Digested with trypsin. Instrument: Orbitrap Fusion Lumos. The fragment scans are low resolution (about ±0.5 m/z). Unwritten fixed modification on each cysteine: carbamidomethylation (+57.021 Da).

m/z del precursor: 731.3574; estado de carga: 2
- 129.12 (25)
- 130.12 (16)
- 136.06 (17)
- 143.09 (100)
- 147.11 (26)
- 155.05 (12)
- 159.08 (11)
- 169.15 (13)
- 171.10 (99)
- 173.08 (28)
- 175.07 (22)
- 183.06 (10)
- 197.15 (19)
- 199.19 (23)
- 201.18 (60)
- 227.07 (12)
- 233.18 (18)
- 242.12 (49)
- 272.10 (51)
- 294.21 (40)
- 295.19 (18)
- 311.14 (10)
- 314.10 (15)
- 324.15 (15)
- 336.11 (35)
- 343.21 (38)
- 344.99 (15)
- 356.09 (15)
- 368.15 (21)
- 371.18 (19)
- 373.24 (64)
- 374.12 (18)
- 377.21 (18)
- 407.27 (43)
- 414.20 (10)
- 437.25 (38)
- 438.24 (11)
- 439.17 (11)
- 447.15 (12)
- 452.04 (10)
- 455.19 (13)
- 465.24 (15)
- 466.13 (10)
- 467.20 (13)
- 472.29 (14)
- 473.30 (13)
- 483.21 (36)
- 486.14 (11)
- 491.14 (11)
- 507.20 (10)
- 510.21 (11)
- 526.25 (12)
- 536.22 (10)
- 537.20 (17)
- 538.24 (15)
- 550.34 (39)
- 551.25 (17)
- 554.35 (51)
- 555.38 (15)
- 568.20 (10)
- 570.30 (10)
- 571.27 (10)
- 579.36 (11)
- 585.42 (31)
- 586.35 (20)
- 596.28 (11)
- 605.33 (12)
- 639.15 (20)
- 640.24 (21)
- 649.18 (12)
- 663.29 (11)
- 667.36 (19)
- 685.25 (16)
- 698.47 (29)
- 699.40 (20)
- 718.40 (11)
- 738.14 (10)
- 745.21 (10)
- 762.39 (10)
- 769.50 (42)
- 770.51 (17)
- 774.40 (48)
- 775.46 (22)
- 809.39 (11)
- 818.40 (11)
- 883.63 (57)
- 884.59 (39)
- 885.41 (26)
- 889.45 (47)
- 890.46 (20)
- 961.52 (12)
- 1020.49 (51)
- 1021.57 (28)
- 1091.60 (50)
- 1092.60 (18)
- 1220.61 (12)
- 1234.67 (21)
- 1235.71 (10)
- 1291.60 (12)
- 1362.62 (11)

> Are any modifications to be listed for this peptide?
None to report.

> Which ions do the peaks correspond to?
147.11 = y1 +K, 294.21 = y2 +F, 407.27 = y3 +I, 554.35 = y4 +F, 774.40 = y6 +GY, 889.45 = y7 +D, 1020.49 = y8 +M, 1091.60 = y9 +A, 1220.61 = y10 +E, 1291.60 = y11 +A, 1362.62 = y12 +A, 171.10 = b2 +VA, 242.12 = b3 +A, 371.18 = b4 +E, 129.12 = y1-H2O, 143.09 = a2, 343.21 = a4, 414.20 = a5, 136.06 = imm Y, 555.38 = y4 M+1, 775.46 = y6 M+1, 890.46 = y7 M+1, 1021.57 = y8 M+1, 1092.60 = y9 M+1

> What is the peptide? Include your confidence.
  VAAEAMDGYFIFK (very high)

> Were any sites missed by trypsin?
No site was missed.

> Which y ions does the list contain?
y1, y2, y3, y4, y6, y7, y8, y9, y10, y11 and y12.